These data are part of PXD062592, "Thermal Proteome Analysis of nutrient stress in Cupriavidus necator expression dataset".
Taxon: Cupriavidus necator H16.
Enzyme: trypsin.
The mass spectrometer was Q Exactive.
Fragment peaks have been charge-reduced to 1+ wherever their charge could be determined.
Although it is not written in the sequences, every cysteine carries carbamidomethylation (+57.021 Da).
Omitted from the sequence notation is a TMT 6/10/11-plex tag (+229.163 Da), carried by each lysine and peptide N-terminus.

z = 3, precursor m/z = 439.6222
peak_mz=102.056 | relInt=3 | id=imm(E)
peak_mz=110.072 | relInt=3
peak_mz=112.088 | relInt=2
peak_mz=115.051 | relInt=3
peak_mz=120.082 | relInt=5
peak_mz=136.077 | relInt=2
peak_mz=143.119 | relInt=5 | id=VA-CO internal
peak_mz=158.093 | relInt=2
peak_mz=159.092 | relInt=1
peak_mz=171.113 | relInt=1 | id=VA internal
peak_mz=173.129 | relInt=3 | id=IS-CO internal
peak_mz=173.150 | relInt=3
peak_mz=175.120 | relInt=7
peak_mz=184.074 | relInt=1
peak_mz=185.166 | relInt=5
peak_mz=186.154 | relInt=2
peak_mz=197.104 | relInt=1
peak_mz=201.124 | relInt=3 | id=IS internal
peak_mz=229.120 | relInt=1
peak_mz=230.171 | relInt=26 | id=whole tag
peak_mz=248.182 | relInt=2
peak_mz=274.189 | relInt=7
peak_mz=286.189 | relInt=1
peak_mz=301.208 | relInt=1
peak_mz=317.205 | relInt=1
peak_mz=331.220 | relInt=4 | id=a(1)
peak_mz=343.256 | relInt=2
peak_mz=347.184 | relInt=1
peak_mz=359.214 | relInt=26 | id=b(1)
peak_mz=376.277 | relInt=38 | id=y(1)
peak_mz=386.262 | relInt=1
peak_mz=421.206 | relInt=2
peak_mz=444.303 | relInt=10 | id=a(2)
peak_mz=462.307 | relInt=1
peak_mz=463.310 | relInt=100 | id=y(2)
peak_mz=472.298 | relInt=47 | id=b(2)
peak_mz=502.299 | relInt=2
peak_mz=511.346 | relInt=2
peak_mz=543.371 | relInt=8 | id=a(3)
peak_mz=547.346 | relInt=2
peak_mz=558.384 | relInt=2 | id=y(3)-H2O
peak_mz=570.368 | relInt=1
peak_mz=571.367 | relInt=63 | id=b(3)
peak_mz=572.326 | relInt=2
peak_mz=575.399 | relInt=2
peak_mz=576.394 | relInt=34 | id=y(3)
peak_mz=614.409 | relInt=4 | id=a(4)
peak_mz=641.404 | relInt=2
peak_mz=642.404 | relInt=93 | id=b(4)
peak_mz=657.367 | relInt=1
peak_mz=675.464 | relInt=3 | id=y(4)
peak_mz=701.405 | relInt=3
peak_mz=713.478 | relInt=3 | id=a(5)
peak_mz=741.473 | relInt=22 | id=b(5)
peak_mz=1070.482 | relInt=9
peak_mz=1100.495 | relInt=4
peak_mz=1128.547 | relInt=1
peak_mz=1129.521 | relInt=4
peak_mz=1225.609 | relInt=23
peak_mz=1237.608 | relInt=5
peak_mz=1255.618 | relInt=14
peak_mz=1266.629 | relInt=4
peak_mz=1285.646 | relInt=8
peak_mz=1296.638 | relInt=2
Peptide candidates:
1. ELVAVISK, 0.99
Modifications: only the fixed ones
Molecular formula: C55[13C]8H111N11[15N]2O16
Calculated mass: 1315.8481 Da
Mass error: -2.5 ppm
Explained intensity: 77%
Cleavages seen: 7 of 7
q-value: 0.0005
Protein match: Cell division topological specificity factor (minE, Q0KFI5)
Residues: 46-53
Taxon: Cupriavidus necator
Measured neutral mass: 1315.845 Da
Residues the ladder does not order: none